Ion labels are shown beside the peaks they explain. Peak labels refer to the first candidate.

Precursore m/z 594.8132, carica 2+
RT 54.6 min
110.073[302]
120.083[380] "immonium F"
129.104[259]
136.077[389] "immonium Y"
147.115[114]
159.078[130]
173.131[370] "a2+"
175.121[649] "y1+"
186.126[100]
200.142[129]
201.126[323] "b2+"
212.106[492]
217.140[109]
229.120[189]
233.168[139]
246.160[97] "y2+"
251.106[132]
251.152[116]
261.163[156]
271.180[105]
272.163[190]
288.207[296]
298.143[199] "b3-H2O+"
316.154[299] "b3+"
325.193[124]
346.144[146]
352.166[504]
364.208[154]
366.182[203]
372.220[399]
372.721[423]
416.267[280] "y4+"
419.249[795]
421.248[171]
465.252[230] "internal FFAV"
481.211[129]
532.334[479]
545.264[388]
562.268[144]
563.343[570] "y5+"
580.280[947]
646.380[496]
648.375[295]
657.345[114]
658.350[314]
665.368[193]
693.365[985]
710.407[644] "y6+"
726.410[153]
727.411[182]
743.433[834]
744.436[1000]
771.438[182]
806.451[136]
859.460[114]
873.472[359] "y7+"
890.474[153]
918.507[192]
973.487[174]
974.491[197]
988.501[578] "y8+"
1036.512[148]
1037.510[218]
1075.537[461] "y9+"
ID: LSDYFFAVAR (almost certain, 99%)
Elemental formula: C57H81N13O15; Mass error: +12.1 ppm; Backbone bonds with an ion: 8 of 9; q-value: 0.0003; Protein match: Corrinoid adenosyltransferase (RAK27_04025, A0AAW9JQP6); Position in protein: 156-165; Precursor neutral mass: 1187.612 Da

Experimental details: For digestion, trypsin was used. Instrument: Q Exactive HF-X, HCD.